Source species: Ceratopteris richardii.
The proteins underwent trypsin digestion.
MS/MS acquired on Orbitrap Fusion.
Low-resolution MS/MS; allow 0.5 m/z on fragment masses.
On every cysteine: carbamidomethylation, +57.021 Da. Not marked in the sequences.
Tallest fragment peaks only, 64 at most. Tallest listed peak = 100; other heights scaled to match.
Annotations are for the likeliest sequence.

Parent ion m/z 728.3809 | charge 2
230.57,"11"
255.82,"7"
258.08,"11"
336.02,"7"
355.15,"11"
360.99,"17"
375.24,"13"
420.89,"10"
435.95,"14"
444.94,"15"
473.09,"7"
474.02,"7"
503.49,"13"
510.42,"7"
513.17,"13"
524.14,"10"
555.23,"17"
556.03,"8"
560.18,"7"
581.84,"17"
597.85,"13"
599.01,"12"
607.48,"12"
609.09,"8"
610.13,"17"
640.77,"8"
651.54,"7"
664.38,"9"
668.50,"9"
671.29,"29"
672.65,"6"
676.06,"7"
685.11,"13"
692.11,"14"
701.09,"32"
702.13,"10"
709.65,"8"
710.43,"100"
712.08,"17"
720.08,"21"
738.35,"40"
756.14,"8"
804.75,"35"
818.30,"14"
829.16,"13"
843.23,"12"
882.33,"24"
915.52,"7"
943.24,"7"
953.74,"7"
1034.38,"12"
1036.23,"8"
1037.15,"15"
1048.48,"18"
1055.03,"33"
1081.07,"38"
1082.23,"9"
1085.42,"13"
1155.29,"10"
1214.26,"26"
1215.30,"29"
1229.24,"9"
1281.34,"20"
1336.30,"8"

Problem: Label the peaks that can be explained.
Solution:
m/z 255.82: y2-H2O
m/z 513.17: b5
m/z 607.48: y11²⁺
m/z 609.09: b6-H2O
m/z 610.13: b6-NH3
m/z 701.09: y6
m/z 702.13: y6 M+1
m/z 829.16: y7
m/z 943.24: y8
m/z 1081.07: b10
m/z 1082.23: b10 M+1
m/z 1085.42: y10
m/z 1214.26: y11
m/z 1281.34: b12

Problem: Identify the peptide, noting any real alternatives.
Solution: LQEAANQPTQTVR
Probability correct: 0.99

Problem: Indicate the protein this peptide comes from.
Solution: NADP-dependent oxidoreductase domain-containing protein (KP509_02G087700, A0A8T2VGE3), residues 313 to 325; the same sequence is also encoded elsewhere (other genes: 1).